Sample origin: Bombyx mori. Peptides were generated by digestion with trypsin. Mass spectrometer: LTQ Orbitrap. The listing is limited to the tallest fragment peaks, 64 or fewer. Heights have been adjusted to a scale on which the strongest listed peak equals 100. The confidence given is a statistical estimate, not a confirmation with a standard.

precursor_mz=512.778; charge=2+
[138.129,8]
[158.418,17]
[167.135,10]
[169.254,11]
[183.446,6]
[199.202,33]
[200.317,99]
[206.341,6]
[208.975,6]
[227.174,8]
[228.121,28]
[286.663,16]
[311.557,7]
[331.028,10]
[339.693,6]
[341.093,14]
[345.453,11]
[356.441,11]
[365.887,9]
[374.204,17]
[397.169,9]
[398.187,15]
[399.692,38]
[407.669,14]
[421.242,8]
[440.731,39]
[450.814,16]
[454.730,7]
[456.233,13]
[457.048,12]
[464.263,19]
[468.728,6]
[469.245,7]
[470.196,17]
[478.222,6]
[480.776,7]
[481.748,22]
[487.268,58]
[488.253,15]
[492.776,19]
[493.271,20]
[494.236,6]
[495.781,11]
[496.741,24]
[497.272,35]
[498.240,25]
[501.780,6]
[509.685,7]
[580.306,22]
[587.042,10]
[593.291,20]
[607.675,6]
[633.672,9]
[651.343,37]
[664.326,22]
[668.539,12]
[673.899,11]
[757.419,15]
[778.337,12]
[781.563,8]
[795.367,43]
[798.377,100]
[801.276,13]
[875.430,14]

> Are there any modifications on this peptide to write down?
Yes, the following: oxidation on M3.

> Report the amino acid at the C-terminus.
Lysine, i.e. K.

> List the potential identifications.
LIM(ox)AGNYVK - 95%

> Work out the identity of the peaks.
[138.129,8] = none
[158.418,17] = none
[167.135,10] = none
[169.254,11] = none
[183.446,6] = none
[199.202,33] = none
[200.317,99] = none
[206.341,6] = none
[208.975,6] = none
[227.174,8] = b2
[228.121,28] = none
[286.663,16] = none
[311.557,7] = none
[331.028,10] = none
[339.693,6] = none
[341.093,14] = none
[345.453,11] = none
[356.441,11] = none
[365.887,9] = none
[374.204,17] = none
[397.169,9] = none
[398.187,15] = none
[399.692,38] = y7^2
[407.669,14] = none
[421.242,8] = none
[440.731,39] = none
[450.814,16] = none
[454.730,7] = none
[456.233,13] = y8^2
[457.048,12] = none
[464.263,19] = none
[468.728,6] = none
[469.245,7] = none
[470.196,17] = none
[478.222,6] = none
[480.776,7] = parent-CH4SO^2
[481.748,22] = none
[487.268,58] = none
[488.253,15] = none
[492.776,19] = none
[493.271,20] = none
[494.236,6] = none
[495.781,11] = none
[496.741,24] = none
[497.272,35] = none
[498.240,25] = none
[501.780,6] = none
[509.685,7] = none
[580.306,22] = y5
[587.042,10] = none
[593.291,20] = none
[607.675,6] = none
[633.672,9] = none
[651.343,37] = y6
[664.326,22] = none
[668.539,12] = none
[673.899,11] = none
[757.419,15] = none
[778.337,12] = none
[781.563,8] = none
[795.367,43] = none
[798.377,100] = y7
[801.276,13] = none
[875.430,14] = none